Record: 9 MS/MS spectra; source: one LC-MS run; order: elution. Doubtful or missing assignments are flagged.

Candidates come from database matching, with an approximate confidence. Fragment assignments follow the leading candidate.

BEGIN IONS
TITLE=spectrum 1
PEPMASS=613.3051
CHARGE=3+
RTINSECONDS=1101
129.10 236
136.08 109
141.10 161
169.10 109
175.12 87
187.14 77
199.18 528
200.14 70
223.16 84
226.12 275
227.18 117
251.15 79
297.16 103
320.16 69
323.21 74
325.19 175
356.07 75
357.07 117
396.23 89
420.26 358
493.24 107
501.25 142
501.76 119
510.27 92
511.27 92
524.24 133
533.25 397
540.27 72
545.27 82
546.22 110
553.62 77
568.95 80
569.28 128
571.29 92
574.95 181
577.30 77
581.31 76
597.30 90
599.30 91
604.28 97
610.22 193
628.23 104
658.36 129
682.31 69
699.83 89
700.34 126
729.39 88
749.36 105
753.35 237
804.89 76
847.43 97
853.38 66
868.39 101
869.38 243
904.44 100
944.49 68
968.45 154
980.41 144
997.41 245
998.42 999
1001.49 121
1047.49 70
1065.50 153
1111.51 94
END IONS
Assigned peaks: y4 at 493.24, y8 at 968.45, y9 at 1065.50, y9++ at 533.25, b2 at 169.10, b3 at 297.16, b4 at 396.23, y1-H2O at 129.10, y2-H2O at 200.14, y5-H2O at 628.23, y7-H2O at 853.38, y8-CH4SO at 904.44, y9-CH4SO at 1001.49, y9-H2O at 1047.49, y9-CH4SO++ at 501.25, y9-H2O++ at 524.24, a2 at 141.10, imm(Y) at 136.08
Putative peptide: APQVYTIPPPKEQM(ox)AK with an aluminium ion in place of three protons (+23.958 Da) (unlocalised), 40%; alternatively anything else, 60%

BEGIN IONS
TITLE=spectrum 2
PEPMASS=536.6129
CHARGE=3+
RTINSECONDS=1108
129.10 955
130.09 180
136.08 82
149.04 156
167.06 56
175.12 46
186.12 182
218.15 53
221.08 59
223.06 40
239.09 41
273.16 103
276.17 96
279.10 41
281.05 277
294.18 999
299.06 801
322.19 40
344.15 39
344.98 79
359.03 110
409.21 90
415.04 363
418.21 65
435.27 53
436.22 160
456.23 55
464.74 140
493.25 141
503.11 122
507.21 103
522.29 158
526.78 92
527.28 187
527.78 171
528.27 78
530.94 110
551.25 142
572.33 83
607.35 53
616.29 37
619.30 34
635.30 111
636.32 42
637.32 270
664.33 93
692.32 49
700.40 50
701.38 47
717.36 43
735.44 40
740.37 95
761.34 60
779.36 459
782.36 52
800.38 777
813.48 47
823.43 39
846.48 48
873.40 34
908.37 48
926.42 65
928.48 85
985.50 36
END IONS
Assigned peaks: y2 at 218.15, y5 at 607.35, y6 at 735.44, y13++ at 740.37, b2 at 186.12, b3 at 273.16, b8 at 873.40, y1-H2O at 129.10, y1-NH3 at 130.09, parent-NH3+++ at 530.94
Putative peptide: KGSEQES(fo)VKEFLAK, 30%; alternatively KGS(fo)EQESVKEFLAK, 5%; alternatively anything else, 65%

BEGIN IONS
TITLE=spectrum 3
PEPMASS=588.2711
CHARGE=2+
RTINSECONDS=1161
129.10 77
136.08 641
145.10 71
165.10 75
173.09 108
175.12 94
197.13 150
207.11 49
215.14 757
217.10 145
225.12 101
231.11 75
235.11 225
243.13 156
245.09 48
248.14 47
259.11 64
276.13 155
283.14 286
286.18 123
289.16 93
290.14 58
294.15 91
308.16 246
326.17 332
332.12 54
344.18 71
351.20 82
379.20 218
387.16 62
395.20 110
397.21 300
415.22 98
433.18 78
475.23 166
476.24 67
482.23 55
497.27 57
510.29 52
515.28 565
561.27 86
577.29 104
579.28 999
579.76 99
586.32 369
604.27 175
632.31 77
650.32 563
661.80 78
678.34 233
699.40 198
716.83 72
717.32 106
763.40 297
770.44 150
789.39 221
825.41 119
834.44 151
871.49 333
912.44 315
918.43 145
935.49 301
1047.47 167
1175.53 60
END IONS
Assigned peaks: y1 at 175.12, y2 at 289.16, y4 at 475.23, y5 at 604.27, y7 at 789.39, y7++ at 395.20, y8 at 918.43, y9 at 1047.47, parent-NH3++ at 579.76, parent at 1175.53
Putative peptide: QEEGKEGENR, 90%

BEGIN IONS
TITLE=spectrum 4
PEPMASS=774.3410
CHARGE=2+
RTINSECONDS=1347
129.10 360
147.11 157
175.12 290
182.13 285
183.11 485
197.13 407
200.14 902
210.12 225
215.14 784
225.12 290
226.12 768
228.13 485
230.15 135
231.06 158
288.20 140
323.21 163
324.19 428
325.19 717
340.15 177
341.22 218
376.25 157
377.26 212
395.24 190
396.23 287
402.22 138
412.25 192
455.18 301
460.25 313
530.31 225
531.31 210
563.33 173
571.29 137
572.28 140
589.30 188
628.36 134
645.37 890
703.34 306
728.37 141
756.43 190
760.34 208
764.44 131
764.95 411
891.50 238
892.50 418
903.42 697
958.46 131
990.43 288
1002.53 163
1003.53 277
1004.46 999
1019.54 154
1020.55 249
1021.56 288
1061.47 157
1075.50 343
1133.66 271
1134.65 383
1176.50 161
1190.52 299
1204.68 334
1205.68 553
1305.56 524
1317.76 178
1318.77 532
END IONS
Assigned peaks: y1 at 175.12, y4 at 460.25, y5 at 589.30, y6 at 703.34, y8 at 903.42, y9 at 1004.46, y10 at 1075.50, y11 at 1190.52, y12 at 1305.56, y5-H2O at 571.29, b2-H2O at 225.12, b3-H2O at 340.15, b4-H2O at 455.18, a2 at 215.14
Putative peptide: ELDDATEANEGLS(fo)R, 85%; alternatively anything else, 15%

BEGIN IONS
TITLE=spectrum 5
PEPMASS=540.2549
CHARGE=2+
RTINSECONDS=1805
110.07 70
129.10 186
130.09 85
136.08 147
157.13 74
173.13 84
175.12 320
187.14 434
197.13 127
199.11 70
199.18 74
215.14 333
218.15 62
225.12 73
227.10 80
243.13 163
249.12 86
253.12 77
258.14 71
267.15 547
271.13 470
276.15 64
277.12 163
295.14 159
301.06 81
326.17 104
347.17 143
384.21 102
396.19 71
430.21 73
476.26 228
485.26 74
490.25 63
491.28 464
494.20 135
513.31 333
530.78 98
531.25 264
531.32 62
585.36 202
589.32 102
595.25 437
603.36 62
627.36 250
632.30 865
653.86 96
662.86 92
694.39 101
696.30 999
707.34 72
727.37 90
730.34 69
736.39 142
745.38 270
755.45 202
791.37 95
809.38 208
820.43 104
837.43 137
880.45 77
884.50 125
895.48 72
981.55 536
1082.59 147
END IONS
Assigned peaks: y1 at 175.12, y3 at 347.17, y4 at 494.20, y5 at 595.25, y6 at 696.30, y7 at 809.38, b2 at 271.13, b3 at 384.21, b4 at 485.26, y4-CH4SO at 430.21, y6-CH4SO at 632.30, y7-CH4SO at 745.38, y7-H2O at 791.37, y7-H2O++ at 396.19, b2-H2O at 253.12, a2 at 243.13, parent-H2O++ at 531.25
Putative peptide: (fo)-ELLTTM(ox)GDR, 80%; alternatively anything else, 20%

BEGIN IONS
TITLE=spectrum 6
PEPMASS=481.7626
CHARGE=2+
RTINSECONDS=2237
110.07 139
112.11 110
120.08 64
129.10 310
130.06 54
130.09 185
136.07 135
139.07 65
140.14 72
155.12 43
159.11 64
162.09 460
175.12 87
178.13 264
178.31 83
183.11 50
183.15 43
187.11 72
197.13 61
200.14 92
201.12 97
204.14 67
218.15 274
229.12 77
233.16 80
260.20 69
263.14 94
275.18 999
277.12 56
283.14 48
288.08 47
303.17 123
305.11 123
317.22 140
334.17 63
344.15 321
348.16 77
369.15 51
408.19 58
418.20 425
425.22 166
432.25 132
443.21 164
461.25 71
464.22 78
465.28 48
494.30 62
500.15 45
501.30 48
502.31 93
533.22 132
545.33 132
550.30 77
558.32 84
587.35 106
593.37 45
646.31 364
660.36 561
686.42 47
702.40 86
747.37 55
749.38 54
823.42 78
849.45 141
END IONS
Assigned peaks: y2 at 218.15, y3 at 317.22, y4 at 432.25, y5 at 545.33, y6 at 660.36, y7 at 823.42, b2 at 303.17, b3 at 418.20, b5 at 646.31, y1-H2O at 129.10, y1-NH3 at 130.09, y2-H2O at 200.14, y2-NH3 at 201.12, a1 at 112.11, a2 at 275.18, internal DI at 229.12, internal DID at 344.15, internal DIDV at 443.21, imm(Y) at 136.07
Putative peptide: (+26)-LYDIDVAK, 90%

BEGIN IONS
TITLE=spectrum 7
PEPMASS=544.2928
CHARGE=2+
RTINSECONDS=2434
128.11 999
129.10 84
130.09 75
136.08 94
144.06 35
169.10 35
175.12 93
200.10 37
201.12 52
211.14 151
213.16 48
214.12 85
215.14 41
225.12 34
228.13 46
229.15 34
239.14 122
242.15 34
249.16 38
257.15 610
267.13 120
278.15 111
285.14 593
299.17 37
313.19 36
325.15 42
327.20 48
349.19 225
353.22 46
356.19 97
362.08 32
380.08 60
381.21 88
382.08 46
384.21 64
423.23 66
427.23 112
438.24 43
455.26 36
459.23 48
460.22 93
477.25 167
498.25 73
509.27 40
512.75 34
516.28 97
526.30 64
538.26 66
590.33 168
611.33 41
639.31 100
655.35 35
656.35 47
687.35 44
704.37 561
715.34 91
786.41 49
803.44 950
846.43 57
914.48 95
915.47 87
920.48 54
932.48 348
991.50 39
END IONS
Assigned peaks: y2 at 278.15, y3 at 349.19, y4 at 477.25, y5 at 590.33, y6 at 704.37, y7 at 803.44, y8 at 932.48, b2 at 285.14, b3 at 384.21, b4 at 498.25, b5 at 611.33, y1-H2O at 129.10, y1-NH3 at 130.09, y4-H2O at 459.23, y4-NH3 at 460.22, y6-NH3 at 687.35, y7-NH3 at 786.41, y8-H2O at 914.48, y8-NH3 at 915.47, b2-H2O at 267.13, a1 at 128.11, a2 at 257.15, internal QA at 200.10, internal VN at 214.12, internal NL at 228.13, internal LQ at 242.15, internal LQA at 313.19, internal VNL at 327.20, internal NLQ at 356.19, internal NLQA at 427.23, internal VNLQ at 455.26
Putative peptide: (ac)-LEVNLQAMK, 85%; alternatively anything else, 15%

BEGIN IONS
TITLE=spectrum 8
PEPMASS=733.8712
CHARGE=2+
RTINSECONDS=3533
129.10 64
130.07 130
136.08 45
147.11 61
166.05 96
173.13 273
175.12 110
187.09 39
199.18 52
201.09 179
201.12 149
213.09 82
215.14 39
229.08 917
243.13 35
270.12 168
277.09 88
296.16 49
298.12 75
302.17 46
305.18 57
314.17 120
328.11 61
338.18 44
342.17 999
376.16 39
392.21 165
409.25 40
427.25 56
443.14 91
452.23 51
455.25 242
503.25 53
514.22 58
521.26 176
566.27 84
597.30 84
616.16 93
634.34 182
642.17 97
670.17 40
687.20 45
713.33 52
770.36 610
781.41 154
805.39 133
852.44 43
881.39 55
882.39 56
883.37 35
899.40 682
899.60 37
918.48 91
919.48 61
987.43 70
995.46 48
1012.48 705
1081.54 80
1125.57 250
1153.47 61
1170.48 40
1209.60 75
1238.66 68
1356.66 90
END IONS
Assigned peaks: y1 at 175.12, y2 at 338.18, y3 at 452.23, y4 at 566.27, y5 at 713.33, y6 at 770.36, y7 at 899.40, y8 at 1012.48, y9 at 1125.57, y10 at 1238.66, b2 at 229.08, b3 at 342.17, b4 at 455.25, y7-H2O at 881.39, y8-NH3 at 995.46, a2 at 201.09, a3 at 314.17, a4 at 427.25, internal LE-CO at 215.14, internal LE at 243.13, imm(Y) at 136.08, y7-H2O M+1 at 882.39
Putative peptide: (+26)-SDLLLEGFNNYR, 85%; alternatively anything else, 15%

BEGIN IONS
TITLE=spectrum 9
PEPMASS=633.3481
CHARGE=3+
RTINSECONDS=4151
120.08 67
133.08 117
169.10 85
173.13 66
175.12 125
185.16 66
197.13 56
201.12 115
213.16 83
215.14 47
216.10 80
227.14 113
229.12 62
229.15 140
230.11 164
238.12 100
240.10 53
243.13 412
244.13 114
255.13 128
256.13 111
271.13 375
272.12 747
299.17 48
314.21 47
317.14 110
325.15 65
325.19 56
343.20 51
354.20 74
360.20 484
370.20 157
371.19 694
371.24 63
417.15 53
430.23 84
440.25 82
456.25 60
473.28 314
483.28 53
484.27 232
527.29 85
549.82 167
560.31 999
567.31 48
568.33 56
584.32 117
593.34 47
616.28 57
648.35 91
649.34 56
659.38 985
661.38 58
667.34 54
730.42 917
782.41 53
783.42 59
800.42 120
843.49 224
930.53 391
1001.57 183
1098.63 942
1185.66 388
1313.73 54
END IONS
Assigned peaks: y1 at 175.12, y3 at 360.20, y4 at 473.28, y5 at 560.31, y6 at 659.38, y7 at 730.42, y8 at 843.49, y9 at 930.53, y10 at 1001.57, y11 at 1098.63, y11++ at 549.82, y12 at 1185.66, y12++ at 593.34, y13 at 1313.73, b2 at 272.12, b3 at 371.19, b4 at 484.27, b7 at 800.42, y12-H2O++ at 584.32, y13-H2O++ at 648.35, b5-H2O at 567.31, b7-H2O at 782.41, a2 at 244.13, a3 at 343.20, internal PA at 169.10, internal SL-CO at 173.13, internal IV-CO at 185.16, internal LT-H2O at 197.13, internal SL at 201.12, internal IV at 213.16, internal LT at 215.14, internal QS at 216.10, internal TQ at 230.11, internal SPA-H2O at 238.12, internal SPA at 256.13, internal LGQ at 299.17, internal VLT at 314.21, internal TQS at 317.14, internal LTQS at 430.23, internal PASLA at 440.25
Putative peptide: (carb)-DIVLTQSPASLAVSLGQR, 70%; alternatively anything else, 30%

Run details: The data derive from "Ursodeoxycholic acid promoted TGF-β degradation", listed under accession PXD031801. The sample was taken from Mus musculus. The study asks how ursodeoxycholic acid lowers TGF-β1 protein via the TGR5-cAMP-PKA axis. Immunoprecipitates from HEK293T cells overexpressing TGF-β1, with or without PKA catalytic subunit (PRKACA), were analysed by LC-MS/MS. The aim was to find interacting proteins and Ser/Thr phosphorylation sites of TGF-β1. Proteins were cut into peptides with trypsin. Instrument and fragmentation method: Orbitrap Fusion Lumos, HCD.